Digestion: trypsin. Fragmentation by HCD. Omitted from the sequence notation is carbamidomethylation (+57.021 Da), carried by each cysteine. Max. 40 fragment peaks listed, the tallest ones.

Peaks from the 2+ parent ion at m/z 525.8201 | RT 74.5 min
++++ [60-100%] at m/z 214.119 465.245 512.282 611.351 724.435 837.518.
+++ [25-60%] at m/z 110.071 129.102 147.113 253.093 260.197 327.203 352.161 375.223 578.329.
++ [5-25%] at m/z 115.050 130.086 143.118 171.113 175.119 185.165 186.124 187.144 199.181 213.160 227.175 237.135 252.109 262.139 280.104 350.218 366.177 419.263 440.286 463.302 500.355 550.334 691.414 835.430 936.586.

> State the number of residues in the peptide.
9 residues long.

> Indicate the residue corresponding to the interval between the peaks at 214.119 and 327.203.
That is a gap of 113.084, so it matches leucine or isoleucine (L/I) (residue mass 113.084).

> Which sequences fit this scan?
1. (carb)-AVILVHDIK 0.99

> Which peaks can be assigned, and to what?
110.07,imm(H)
115.05,b1
129.10,y1-H2O
130.09,y1-NH3
147.11,y1
185.17,VI-CO internal
186.12,a2
199.18,IL-CO internal
213.16,VI internal
214.12,b2
227.18,IL internal
237.14,VH internal
253.09,HD internal
260.20,y2
327.20,b3
350.22,LVH internal
352.16,VHD internal
366.18,HDI internal
375.22,y3
419.26,y7^2+
440.29,b4
463.30,ILVH internal
465.25,LVHD internal
512.28,y4
611.35,y5
724.44,y6
837.52,y7
936.59,y8

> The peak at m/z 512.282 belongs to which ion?
The signal at m/z 512.282 is annotated y4: the last 4 residues (HDIK), charge 1+.

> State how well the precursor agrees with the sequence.
theoretical_mz=525.8189; error=+2.2 ppm.